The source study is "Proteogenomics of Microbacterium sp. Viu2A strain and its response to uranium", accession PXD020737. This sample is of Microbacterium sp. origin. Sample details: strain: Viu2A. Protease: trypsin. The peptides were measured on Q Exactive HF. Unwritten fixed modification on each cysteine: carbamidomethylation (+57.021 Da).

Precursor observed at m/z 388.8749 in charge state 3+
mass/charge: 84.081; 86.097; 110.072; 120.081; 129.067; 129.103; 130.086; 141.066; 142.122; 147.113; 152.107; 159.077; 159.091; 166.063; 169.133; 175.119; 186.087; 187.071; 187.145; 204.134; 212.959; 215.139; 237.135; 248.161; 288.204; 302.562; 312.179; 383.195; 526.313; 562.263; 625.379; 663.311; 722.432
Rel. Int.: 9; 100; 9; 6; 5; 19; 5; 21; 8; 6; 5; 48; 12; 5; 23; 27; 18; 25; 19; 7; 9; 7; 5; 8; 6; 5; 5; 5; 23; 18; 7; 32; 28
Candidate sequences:
1) DAAGGAPVTLHR (0.99)
PTMs: none; Chemical formula: C49H81N17O16; Cleavages seen: 6 of 11; From protein: PF03932 family protein CutC (cutC, A0AAJ5VAC6); Position in protein: 117-128; Observed mass: 1163.603 Da
Annotation: 86.097: imm L/I; 110.072: imm H; 129.067: int AG; 159.077: a2; 175.119: y1; 186.087: int AGG; 187.071: b2; 187.145: int TL-28; 215.139: int TL; 312.179: y2; 383.195: p-17^3; 526.313: y4; 625.379: y5; 722.432: y6